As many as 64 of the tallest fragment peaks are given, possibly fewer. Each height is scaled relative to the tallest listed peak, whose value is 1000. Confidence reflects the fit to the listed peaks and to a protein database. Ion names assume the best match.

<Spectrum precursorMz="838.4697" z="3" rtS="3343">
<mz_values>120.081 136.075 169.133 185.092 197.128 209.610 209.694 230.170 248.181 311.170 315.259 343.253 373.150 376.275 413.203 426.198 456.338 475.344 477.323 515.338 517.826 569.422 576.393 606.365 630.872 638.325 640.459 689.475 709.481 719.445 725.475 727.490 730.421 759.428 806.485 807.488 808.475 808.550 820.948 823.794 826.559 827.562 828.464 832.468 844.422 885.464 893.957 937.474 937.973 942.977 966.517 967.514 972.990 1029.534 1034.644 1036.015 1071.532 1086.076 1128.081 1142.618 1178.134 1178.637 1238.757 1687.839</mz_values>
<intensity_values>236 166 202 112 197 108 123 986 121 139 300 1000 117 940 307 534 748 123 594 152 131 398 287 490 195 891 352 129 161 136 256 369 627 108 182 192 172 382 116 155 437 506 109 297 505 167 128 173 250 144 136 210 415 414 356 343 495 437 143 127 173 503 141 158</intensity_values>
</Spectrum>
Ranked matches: none found
Measured neutral mass: 2512.387 Da

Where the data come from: Organism of origin: Oceanidesulfovibrio marinus. Sample details: run type: fraction series; strain: CS1; material: cells. The enzyme used for digestion was trypsin. The measurements used Q Exactive Plus as the mass spectrometer and HCD for fragmentation.